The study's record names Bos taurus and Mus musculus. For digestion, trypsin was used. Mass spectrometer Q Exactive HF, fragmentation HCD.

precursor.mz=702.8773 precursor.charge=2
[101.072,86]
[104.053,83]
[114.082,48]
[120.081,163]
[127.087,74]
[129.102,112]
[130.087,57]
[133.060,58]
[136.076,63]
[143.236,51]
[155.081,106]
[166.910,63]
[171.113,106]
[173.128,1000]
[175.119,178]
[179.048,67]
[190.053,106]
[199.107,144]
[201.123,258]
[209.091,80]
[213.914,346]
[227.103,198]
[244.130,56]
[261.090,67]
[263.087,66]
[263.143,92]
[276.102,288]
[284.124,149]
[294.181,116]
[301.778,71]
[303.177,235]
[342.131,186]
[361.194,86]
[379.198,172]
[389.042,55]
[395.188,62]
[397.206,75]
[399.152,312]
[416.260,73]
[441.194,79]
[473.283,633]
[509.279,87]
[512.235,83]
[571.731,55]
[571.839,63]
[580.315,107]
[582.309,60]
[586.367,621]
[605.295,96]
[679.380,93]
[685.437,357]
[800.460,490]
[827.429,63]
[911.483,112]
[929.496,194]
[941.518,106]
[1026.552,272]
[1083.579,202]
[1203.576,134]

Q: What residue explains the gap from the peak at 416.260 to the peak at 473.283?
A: They sit 57.023 apart, and that matches glycine (G) (residue mass 57.021).

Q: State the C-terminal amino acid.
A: R, that is, arginine.

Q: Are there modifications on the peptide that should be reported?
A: Yes. Reportable: cyclisation to pyroglutamate on the N-terminus.

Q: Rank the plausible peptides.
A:
* (pyro)-QPIGPEDVLGLQR (confident, 99%)

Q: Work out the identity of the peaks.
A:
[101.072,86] imm Q
[104.053,83] none
[114.082,48] none
[120.081,163] none
[127.087,74] internal GP-CO
[129.102,112] none
[130.087,57] none
[133.060,58] none
[136.076,63] none
[143.236,51] none
[155.081,106] internal GP
[166.910,63] none
[171.113,106] internal IG
[173.128,1000] none
[175.119,178] y1
[179.048,67] none
[190.053,106] none
[199.107,144] internal PE-CO
[201.123,258] none
[209.091,80] b2
[213.914,346] none
[227.103,198] internal PE
[244.130,56] none
[261.090,67] none
[263.087,66] none
[263.143,92] none
[276.102,288] none
[284.124,149] internal GPE
[294.181,116] a3
[301.778,71] none
[303.177,235] y2
[342.131,186] internal PED
[361.194,86] none
[379.198,172] b4
[389.042,55] none
[395.188,62] none
[397.206,75] internal IGPE
[399.152,312] internal GPED
[416.260,73] y3
[441.194,79] internal PEDV
[473.283,633] y4
[509.279,87] none
[512.235,83] none
[571.731,55] none
[571.839,63] none
[580.315,107] none
[582.309,60] none
[586.367,621] y5
[605.295,96] b6
[679.380,93] none
[685.437,357] y6
[800.460,490] y7
[827.429,63] none
[911.483,112] y8-H2O
[929.496,194] y8
[941.518,106] none
[1026.552,272] y9
[1083.579,202] y10
[1203.576,134] none

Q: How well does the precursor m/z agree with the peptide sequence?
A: The error is -0.6 ppm relative to the theoretical m/z of 702.8777.

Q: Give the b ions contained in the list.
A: b2, b4 and b6.